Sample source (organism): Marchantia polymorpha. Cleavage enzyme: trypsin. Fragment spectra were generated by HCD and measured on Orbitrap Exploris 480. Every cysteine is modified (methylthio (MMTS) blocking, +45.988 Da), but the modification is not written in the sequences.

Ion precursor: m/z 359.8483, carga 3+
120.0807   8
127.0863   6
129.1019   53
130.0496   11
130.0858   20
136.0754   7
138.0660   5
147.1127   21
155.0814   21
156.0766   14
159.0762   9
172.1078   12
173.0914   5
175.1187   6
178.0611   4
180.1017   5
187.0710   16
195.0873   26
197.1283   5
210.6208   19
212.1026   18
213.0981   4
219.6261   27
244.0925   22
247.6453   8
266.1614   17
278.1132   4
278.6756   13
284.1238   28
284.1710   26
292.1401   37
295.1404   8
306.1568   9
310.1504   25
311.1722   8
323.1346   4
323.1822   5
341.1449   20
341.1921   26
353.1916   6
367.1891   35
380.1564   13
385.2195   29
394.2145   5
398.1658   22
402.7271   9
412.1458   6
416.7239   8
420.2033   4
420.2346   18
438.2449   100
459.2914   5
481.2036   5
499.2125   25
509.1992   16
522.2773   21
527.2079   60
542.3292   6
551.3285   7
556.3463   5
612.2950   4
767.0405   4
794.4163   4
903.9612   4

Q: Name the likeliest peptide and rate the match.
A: PGEGGELPGHK - almost certain, 99%

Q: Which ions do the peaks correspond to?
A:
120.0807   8 ?
127.0863   6 a(2)
129.1019   53 y(1)-H2O
130.0496   11 ?
130.0858   20 y(1)-NH3
136.0754   7 ?
138.0660   5 ?
147.1127   21 y(1)
155.0814   21 b(2)
156.0766   14 ?
159.0762   9 int GE-CO
172.1078   12 ?
173.0914   5 ?
175.1187   6 ?
178.0611   4 ?
180.1017   5 ?
187.0710   16 int GE
195.0873   26 int GH
197.1283   5 ?
210.6208   19 ?
212.1026   18 ?
213.0981   4 ?
219.6261   27 y(4)²⁺
244.0925   22 int GEG
247.6453   8 ?
266.1614   17 y(2)-H2O
278.1132   4 ?
278.6756   13 ?
284.1238   28 b(3)
284.1710   26 y(2)
292.1401   37 int PGH
295.1404   8 ?
306.1568   9 ?
310.1504   25 ?
311.1722   8 ?
323.1346   4 b(4)-H2O
323.1822   5 y(3)-H2O
341.1449   20 b(4)
341.1921   26 y(3)
353.1916   6 ?
367.1891   35 ?
380.1564   13 b(5)-H2O
385.2195   29 ?
394.2145   5 ?
398.1658   22 b(5)
402.7271   9 ?
412.1458   6 ?
416.7239   8 ?
420.2033   4 ?
420.2346   18 y(4)-H2O
438.2449   100 y(4)
459.2914   5 ?
481.2036   5 ?
499.2125   25 a(6)
509.1992   16 b(6)-H2O
522.2773   21 ?
527.2079   60 b(6)
542.3292   6 ?
551.3285   7 y(5)
556.3463   5 ?
612.2950   4 ?
767.0405   4 ?
794.4163   4 y(8)
903.9612   4 ?

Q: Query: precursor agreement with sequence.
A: Expected m/z 359.8490; deviation -1.9 ppm.

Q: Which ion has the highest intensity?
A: You are looking at y(4) at m/z 438.2449, which corresponds to the last 4 residues (PGHK), charge 1+.

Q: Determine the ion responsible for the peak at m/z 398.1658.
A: At m/z 398.1658 the ion is b(5), which denotes the first 5 residues (PGEGG), charge 1+.

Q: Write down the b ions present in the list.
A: b2, b3, b4, b5 and b6.